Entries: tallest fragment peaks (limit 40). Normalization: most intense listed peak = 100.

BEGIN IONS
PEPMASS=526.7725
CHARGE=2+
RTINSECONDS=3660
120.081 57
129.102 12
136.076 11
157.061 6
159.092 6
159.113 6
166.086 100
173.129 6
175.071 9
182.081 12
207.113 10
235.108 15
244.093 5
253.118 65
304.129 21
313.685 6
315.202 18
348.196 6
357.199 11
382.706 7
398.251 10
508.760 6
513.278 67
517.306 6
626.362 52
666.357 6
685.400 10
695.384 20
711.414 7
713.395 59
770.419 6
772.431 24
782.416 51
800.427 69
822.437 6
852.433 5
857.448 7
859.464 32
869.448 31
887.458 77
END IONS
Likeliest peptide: RLQDLSSSF
Estimated confidence: 99%
Share of listed intensity explained: 83%
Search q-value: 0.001
Organism: Homo sapiens
Order not shown by the fragments: R1-Q3
Matched peaks: 166.086 is y1, 887.458 is b8, 800.427 is b7, 513.278 is b4, 253.118 is y2, 713.395 is b6, 120.081 is imm. F, 626.362 is b5, 782.416 is b7-H2O, 859.464 is a8, 869.448 is b8-H2O, 772.431 is a7, 695.384 is b6-H2O, 235.108 is y2-H2O, 357.199 is b6(2+), 685.400 is a6, 398.251 is b3, 175.071 is internal SS, 313.685 is b5(2+), 157.061 is internal SS-H2O, 348.196 is b6-H2O(2+), 244.093 is internal QD

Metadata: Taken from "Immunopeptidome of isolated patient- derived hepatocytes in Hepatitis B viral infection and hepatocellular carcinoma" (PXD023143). The sample originates from Homo sapiens. Conditions of this sample: extract: HLA-I bound peptides (immunoprecipitation). The spectra come from peptides that were not subjected to protease digestion. Note that the data were acquired on Orbitrap Fusion Lumos with HCD fragmentation.